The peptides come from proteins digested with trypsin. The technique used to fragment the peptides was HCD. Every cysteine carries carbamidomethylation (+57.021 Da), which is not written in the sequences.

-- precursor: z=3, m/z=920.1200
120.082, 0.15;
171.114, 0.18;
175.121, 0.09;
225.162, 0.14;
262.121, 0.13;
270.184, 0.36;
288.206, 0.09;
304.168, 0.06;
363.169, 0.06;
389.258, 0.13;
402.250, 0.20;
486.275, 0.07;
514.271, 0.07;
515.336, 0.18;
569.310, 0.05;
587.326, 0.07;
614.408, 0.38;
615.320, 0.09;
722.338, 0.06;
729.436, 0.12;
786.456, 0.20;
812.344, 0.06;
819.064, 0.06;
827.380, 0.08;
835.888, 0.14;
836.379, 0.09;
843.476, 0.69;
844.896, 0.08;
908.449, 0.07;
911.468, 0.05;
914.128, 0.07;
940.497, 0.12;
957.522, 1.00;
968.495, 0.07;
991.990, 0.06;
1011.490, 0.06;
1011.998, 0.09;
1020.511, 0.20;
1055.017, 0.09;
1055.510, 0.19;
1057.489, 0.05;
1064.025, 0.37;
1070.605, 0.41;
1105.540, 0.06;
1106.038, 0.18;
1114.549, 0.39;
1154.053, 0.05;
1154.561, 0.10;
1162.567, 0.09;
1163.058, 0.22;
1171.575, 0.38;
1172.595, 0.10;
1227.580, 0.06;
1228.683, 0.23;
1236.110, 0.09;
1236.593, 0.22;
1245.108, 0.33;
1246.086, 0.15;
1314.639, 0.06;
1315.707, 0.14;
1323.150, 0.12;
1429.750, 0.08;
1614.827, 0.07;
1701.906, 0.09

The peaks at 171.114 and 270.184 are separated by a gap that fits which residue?
Delta = 99.070; match: valine (V) (residue mass 99.068).

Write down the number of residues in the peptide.
28 residues long.

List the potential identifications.
IGVFNTSGGSHSGQNSGTLNGGDVINLR 0.90

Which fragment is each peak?
y9 (957.52), y8 (843.48), y10 (1070.61), y23^2+ (1114.55), y5 (614.41), y24^2+ (1171.58), y22^2+ (1064.03), b3 (270.18), y25^2+ (1245.11), y12 (1228.68), y24-NH3^2+ (1163.06), y25-NH3^2+ (1236.59), y3 (402.25), y7 (786.46), y21^2+ (1020.51), y22-NH3^2+ (1055.51), y4 (515.34), y23-NH3^2+ (1106.04), b2 (171.11), F immonium (120.08), y13 (1315.71), b18-H2O^2+ (835.89), internal FN (262.12), y9-NH3 (940.50), y27^2+ (1323.15), y6 (729.44), y1 (175.12), y21-NH3^2+ (1012.00), y24-H2O^2+ (1162.57), y22-H2O^2+ (1055.02), b6-NH3 (615.32), y25-H2O^2+ (1236.11), b18-NH3^2+ (836.38), y2 (288.21), b18^2+ (844.90), y14 (1429.75), precursor-H2O^3+ (914.13), y16 (1614.83), b5-NH3 (514.27), y20^2+ (991.99), internal FNT (363.17), b26-NH3^2+ (1227.58), internal GVF (304.17), y21-H2O^2+ (1011.49), y23-H2O^2+ (1105.54), b15^2+ (722.34), y27-NH3^2+ (1314.64), y18-NH3^2+ (911.47)

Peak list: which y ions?
y1, y2, y3, y4, y5, y6, y7, y8, y9, y10, y12, y13, y14, y16, y20, y21, y22, y23, y24, y25 and y27.